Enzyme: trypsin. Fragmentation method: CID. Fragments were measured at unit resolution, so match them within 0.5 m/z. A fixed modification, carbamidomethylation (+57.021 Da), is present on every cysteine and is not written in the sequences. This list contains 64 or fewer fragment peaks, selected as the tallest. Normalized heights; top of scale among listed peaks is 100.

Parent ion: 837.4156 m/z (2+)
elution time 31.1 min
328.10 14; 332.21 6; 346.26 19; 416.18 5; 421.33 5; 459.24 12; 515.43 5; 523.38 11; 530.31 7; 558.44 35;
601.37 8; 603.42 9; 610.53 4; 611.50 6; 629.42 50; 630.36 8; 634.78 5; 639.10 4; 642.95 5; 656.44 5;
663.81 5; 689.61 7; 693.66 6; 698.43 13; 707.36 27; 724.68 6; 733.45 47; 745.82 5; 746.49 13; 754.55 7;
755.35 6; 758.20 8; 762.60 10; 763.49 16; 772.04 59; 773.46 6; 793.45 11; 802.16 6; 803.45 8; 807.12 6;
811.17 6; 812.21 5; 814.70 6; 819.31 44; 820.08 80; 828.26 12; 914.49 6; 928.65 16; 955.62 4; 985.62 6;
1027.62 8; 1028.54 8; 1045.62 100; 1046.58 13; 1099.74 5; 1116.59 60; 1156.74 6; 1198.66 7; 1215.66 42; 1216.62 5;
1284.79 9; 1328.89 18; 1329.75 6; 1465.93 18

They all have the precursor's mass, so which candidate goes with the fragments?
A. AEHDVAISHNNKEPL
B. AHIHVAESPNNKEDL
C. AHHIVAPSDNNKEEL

Answer: C

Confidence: 0.99
Annotated peaks: 746.49 y6; 1045.62 y9; 523.38 y9^2; 1116.59 y10; 1215.66 y11; 1328.89 y12; 1465.93 y13; 733.45 y13^2; 802.16 y14^2; 346.26 b3; 459.24 b4; 558.44 b5; 629.42 b6; 928.65 b9; 1156.74 b11; 1284.79 b12; 642.95 b12^2; 772.04 b14^2; 1027.62 y9-H2O; 1198.66 y11-NH3; 611.50 b6-H2O; 630.36 b6 M+1; 1046.58 y9 M+1; 1216.62 y11 M+1; 1329.75 y12 M+1